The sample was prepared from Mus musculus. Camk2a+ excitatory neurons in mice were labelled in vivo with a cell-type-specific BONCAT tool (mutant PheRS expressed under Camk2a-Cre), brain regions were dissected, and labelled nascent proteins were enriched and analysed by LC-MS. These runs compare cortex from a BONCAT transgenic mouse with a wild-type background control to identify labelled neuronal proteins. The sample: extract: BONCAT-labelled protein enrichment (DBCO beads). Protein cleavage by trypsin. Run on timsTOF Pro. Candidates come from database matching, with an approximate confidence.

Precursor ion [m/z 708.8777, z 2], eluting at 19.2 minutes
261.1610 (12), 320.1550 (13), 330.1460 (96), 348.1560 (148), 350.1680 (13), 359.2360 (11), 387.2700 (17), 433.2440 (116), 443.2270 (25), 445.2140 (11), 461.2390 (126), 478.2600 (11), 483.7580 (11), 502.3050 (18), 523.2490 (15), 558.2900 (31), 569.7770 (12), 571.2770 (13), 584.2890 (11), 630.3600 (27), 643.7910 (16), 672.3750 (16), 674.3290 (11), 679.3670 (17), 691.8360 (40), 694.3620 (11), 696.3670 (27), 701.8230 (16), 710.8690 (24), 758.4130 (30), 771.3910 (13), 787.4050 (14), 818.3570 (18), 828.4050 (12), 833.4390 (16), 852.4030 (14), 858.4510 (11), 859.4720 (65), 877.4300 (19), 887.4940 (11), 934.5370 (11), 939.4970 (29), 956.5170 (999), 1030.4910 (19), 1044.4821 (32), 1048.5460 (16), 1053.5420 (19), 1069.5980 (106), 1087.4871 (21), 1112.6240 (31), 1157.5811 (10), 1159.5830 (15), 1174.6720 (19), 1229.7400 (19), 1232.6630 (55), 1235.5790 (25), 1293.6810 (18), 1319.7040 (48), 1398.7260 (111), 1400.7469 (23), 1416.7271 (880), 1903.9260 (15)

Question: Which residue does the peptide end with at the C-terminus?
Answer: Arginine (R).

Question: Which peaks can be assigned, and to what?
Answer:
a3 320.1550
b3-H2O 330.1460
b3 348.1560
y3 387.2700
a4 433.2440
b4-H2O 443.2270
b4 461.2390
y4 502.3050
b5 558.2900
y5 630.3600
y6 758.4130
b7 787.4050
y7 859.4720
y8-NH3 939.4970
y8 956.5170
b9 1030.4910
y9 1069.5980
y10 1232.6630
y11 1319.7040

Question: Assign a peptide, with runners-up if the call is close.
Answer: PSYLPTQQDVLR
Reliability: confident

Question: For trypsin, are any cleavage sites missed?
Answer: None were missed.

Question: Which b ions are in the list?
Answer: b3, b4, b5, b7 and b9.